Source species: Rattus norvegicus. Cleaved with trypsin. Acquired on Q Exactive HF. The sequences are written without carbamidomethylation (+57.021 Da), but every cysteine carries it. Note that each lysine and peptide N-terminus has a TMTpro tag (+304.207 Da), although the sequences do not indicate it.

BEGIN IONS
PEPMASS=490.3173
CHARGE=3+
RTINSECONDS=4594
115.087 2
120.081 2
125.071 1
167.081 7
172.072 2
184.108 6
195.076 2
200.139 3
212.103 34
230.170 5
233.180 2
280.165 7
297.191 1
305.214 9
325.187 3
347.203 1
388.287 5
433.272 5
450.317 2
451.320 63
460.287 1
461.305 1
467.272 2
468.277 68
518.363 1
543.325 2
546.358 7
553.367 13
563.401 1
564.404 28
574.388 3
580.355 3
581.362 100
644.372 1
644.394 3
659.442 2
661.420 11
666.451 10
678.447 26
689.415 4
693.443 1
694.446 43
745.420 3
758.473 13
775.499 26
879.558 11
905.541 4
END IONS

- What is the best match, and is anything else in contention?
  YLIPNIK
How sure: 0.99

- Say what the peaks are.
  184.108,int PN-28
212.103,int PN
305.214,tag ion
325.187,int IPN
451.320,y1
468.277,b1
553.367,a2
564.404,y2
581.362,b2
661.420,y3-17
666.451,a3
678.447,y3
694.446,b3
758.473,y4-17
775.499,y4
905.541,b5

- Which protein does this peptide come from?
  Dmx-like 2 (Dmxl2, F1M3W5), residues 1162 to 1168.